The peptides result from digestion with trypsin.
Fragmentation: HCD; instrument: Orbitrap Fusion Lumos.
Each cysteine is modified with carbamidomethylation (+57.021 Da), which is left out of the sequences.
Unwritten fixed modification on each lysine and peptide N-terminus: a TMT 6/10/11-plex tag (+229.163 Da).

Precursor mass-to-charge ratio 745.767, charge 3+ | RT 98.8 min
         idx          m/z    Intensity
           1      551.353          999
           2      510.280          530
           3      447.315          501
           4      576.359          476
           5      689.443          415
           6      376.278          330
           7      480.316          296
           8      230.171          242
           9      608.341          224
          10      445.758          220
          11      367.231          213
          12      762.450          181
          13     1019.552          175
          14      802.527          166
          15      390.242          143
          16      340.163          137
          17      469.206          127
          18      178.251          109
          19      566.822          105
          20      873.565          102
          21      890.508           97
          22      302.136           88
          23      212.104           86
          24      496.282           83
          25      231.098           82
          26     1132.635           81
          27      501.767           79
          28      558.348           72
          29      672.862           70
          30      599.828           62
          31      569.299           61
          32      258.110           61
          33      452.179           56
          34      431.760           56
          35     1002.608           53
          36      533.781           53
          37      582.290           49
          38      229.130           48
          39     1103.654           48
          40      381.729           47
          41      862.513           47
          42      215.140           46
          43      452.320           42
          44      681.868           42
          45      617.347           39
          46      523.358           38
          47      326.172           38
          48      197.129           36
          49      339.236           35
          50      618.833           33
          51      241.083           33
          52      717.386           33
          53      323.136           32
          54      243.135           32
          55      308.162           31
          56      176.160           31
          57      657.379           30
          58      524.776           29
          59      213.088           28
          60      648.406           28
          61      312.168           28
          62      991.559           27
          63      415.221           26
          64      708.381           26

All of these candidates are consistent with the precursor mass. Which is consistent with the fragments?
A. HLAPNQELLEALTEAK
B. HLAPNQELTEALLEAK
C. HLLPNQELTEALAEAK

HLAPNQELTEALLEAK (B). b and y ion matches: 16 for A, 23 for B and 5 for C.

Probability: 99%
Ion assignments: 197.129 -> internal LT-18, 212.104 -> internal PN, 213.088 -> internal TE-18, 215.140 -> internal LT, 230.171 -> intact tag, 231.098 -> internal TE, 243.135 -> internal EL, 258.110 -> internal QE, 302.136 -> internal TEA, 339.236 -> a1, 340.163 -> internal PNQ, 367.231 -> b1, 376.278 -> y1, 381.729 -> b5^2+, 415.221 -> internal LTEA, 445.758 -> b6^2+, 447.315 -> y2, 452.320 -> a2, 469.206 -> internal PNQE, 480.316 -> b2, 501.767 -> b7-17^2+, 510.280 -> b7^2+, 523.358 -> a3, 551.353 -> b3, 558.348 -> y3-18, 566.822 -> b8^2+, 576.359 -> y3, 582.290 -> internal PNQEL, 608.341 -> b9-18^2+, 617.347 -> b9^2+, 648.406 -> b4, 672.862 -> b10-18^2+, 681.868 -> b10^2+, 689.443 -> y4, 708.381 -> b11-18^2+, 717.386 -> b11^2+, 762.450 -> b5, 802.527 -> y5, 862.513 -> a6, 873.565 -> y6, 890.508 -> b6, 991.559 -> a7, 1002.608 -> y7, 1019.552 -> b7, 1103.654 -> y8, 1132.635 -> b8